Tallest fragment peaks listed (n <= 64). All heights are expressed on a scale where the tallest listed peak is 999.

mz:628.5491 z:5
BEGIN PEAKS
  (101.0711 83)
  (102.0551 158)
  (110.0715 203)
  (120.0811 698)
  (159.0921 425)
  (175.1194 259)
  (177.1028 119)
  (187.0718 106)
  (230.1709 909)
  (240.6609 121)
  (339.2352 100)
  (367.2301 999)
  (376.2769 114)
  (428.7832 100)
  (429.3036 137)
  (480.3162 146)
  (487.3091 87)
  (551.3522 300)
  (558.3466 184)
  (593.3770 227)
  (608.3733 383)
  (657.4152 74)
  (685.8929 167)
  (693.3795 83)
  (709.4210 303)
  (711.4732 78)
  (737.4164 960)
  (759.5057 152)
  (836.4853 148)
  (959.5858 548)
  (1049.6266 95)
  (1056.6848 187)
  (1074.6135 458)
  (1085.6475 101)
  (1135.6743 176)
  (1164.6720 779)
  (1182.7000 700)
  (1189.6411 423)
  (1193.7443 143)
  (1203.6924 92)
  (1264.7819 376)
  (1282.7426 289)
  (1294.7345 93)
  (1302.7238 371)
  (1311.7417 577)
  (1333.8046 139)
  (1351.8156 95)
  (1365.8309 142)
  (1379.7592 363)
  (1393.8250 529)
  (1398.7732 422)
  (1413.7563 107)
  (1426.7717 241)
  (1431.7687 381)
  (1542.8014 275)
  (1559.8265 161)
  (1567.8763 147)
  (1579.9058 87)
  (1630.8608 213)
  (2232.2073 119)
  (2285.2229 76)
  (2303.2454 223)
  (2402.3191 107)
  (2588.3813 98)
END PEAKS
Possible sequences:
* (tmt)-HLAGEVAK(tmt)EWQELDDAEK(tmt)VQR [0.99]
Mods: a TMT 6/10/11-plex tag on the N-terminus, a TMT 6/10/11-plex tag on K8 and a TMT 6/10/11-plex tag on K18
Calculated mass: 3137.7078 Da
Mass error: +0.4 ppm
Explained intensity: 62%
Bonds covered: 17 of 20
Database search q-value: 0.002
Protein match: 26S proteasome non-ATPase regulatory subunit 2 (PSMD2, Q13200)
Location: 161-181
Order not fixed by the main ion series: A16-E17, K18-Q20
Fragment matches:
BEGIN PEAKS
  (101.0711 83) "immonium Q"
  (102.0551 158) "immonium E"
  (110.0715 203) "immonium H"
  (120.0811 698) "unknown"
  (159.0921 425) "immonium W"
  (175.1194 259) "y1"
  (177.1028 119) "unknown"
  (187.0718 106) "internal GE"
  (230.1709 909) "intact tag"
  (240.6609 121) "b2++"
  (339.2352 100) "a1"
  (367.2301 999) "b1"
  (376.2769 114) "unknown"
  (428.7832 100) "unknown"
  (429.3036 137) "internal AK(tmt)"
  (480.3162 146) "b2"
  (487.3091 87) "internal K(tmt)E"
  (551.3522 300) "b3"
  (558.3466 184) "internal AK(tmt)E"
  (593.3770 227) "unknown"
  (608.3733 383) "b4"
  (657.4152 74) "internal EVAK(tmt)"
  (685.8929 167) "unknown"
  (693.3795 83) "unknown"
  (709.4210 303) "a5"
  (711.4732 78) "unknown"
  (737.4164 960) "b5"
  (759.5057 152) "y4"
  (836.4853 148) "b6"
  (959.5858 548) "y6"
  (1049.6266 95) "unknown"
  (1056.6848 187) "unknown"
  (1074.6135 458) "y7"
  (1085.6475 101) "unknown"
  (1135.6743 176) "unknown"
  (1164.6720 779) "unknown"
  (1182.7000 700) "unknown"
  (1189.6411 423) "y8"
  (1193.7443 143) "unknown"
  (1203.6924 92) "unknown"
  (1264.7819 376) "b8"
  (1282.7426 289) "unknown"
  (1294.7345 93) "unknown"
  (1302.7238 371) "y9"
  (1311.7417 577) "unknown"
  (1333.8046 139) "unknown"
  (1351.8156 95) "unknown"
  (1365.8309 142) "a9"
  (1379.7592 363) "unknown"
  (1393.8250 529) "b9"
  (1398.7732 422) "unknown"
  (1413.7563 107) "y10-H2O"
  (1426.7717 241) "unknown"
  (1431.7687 381) "y10"
  (1542.8014 275) "y11-NH3"
  (1559.8265 161) "y11"
  (1567.8763 147) "unknown"
  (1579.9058 87) "b10"
  (1630.8608 213) "unknown"
  (2232.2073 119) "y14"
  (2285.2229 76) "y15-H2O"
  (2303.2454 223) "y15"
  (2402.3191 107) "y16"
  (2588.3813 98) "y18"
END PEAKS

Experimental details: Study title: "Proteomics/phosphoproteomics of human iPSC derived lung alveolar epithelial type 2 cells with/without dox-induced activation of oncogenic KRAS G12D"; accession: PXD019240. Sample organism: Homo sapiens. Digestion of the proteins employed trypsin. Measurements were performed with Q Exactive HF-X as the instrument. Fragments with a clear isotope pattern were recalculated as singly charged ions.